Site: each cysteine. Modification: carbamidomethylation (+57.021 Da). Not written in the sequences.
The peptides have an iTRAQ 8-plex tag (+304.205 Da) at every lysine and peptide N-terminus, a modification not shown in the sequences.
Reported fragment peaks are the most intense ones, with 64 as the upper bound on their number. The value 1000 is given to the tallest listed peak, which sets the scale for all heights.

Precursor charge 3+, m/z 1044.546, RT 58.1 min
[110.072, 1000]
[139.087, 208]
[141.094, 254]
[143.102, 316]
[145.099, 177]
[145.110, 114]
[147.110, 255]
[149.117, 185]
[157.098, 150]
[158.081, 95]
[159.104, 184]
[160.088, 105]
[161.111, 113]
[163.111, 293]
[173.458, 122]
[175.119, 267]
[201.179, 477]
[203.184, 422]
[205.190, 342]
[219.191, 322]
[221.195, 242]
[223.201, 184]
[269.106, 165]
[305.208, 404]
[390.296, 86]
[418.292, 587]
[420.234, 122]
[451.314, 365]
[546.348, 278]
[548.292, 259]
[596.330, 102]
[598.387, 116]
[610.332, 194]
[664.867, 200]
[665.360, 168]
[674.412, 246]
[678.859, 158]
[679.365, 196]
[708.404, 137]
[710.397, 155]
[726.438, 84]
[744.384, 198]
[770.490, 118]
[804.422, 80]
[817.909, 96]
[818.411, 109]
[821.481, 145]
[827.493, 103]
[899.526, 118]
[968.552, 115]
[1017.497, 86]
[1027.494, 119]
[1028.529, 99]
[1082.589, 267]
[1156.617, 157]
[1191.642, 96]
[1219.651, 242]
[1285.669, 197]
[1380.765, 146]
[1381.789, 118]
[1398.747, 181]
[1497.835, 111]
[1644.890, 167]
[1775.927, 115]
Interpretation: LQQFFNHHMFVLEQEEYKR (prob. 0.99)
Formula: C130[13C]14H215N37[15N]2O37S; Intensity explained: 42%; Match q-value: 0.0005; Measured neutral mass: 3130.616 Da; Order taken from the database: Q14-E15, Y17-K18
Fragment matches:
110.072  Imm-H
175.119  y_1
390.296  a_1
418.292  b_1
546.348  b_2
610.332  b_7^2
674.412  b_3
678.859  b_8^2
679.365  b_8^2 isotope
744.384  b_9^2
770.490  y_3
817.909  b_10^2
818.411  b_10^2 isotope
821.481  b_4
899.526  y_4
968.552  b_5
1082.589  b_6
1156.617  y_6
1219.651  b_7
1285.669  y_7
1380.765  y_8-H2O
1398.747  y_8
1497.835  y_9
1644.890  y_10
1775.927  y_11

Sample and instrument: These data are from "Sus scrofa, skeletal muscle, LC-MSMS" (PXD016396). Taxon: Sus scrofa domesticus. Sample details: run type: fraction series; strain: Duroc x Landrace x Large White crossbred; material: longissimus dorsi skeletal muscle; multiplexed diets: control (1.31% lysine), lysine deficiency (0.83% lysine), lysine rescue, pooled reference; fraction: 10. Enzyme used for proteolysis: trypsin. Recorded with HCD fragmentation (instrument: Orbitrap Fusion).